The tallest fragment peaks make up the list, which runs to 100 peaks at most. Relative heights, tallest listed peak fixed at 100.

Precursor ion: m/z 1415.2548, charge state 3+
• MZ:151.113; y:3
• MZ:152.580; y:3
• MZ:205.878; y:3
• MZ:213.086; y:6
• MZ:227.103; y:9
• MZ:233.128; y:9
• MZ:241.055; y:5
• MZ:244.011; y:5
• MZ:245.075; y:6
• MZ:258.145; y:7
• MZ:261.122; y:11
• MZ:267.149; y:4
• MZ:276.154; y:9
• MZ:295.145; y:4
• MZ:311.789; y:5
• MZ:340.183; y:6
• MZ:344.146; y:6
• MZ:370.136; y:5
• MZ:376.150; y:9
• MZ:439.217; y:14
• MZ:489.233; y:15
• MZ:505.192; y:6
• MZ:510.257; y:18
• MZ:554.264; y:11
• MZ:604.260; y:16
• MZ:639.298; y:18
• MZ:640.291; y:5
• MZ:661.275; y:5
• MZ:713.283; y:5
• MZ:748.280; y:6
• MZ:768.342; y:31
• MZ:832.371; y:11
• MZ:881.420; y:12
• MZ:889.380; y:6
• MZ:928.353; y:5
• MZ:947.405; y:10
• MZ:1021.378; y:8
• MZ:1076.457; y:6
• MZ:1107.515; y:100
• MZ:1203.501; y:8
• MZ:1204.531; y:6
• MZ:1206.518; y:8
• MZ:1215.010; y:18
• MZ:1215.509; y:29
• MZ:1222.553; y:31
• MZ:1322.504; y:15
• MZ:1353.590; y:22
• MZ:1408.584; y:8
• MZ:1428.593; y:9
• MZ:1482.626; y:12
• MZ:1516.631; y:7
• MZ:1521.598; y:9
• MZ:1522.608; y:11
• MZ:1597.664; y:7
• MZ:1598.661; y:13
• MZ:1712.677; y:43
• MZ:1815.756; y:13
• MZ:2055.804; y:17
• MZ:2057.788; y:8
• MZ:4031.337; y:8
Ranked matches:
* FFPDYEENGTDLSGAGDPYLDDIDDEMDPEIEEAYEK [90%]
Elemental formula: C185H259N39O74S
Neutral mass: 4242.743 Da
Termini: one end was not made by the enzyme
Stretches of unproven order: P3-L12, S13-D17, P18-L20, D21-I23, P29-E30, E36-K37
Peak assignments: 276.154 (y2), 439.217 (y3), 510.257 (y4), 639.298 (y5), 768.342 (y6), 881.420 (y7), 1107.515 (y9), 554.264 (y9++), 1222.553 (y10), 1353.590 (y11), 1482.626 (y12), 1597.664 (y13), 1712.677 (y14), 2055.804 (y17), 1215.010 (y20++), 1408.584 (y25++), 295.145 (b2), 1428.593 (b12), 1815.756 (b17), 258.145 (y2-H2O), 1204.531 (y10-H2O), 1076.457 (y18-NH3++), 1206.518 (y20-NH3++), 267.149 (a2), 213.086 (internal PD), 227.103 (internal PE), 233.128 (internal PY-CO), 245.075 (internal DE), 261.122 (internal PY), 344.146 (internal LDD), 376.150 (internal PDY), 489.233 (internal DPYL), 505.192 (internal PDYE), 604.260 (internal PYLDD), 748.280 (internal PDYEEN), 1215.509 (y20++ iso1), 1598.661 (y13 iso1)

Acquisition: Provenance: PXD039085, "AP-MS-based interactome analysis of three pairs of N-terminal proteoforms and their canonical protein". The sample was prepared from Homo sapiens. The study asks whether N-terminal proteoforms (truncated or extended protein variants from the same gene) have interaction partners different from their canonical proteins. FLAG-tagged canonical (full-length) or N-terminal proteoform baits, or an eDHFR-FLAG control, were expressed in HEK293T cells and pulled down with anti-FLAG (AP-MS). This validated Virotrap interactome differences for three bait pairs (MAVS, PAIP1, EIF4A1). Recorded for this sample: strain: HEK293T; material: cells (anti-FLAG pull-down from lysate); treatment: bait PAIP1-FLAG canonical (full-length). Protease: trypsin. MS2 spectra: HCD, acquired on Q Exactive HF.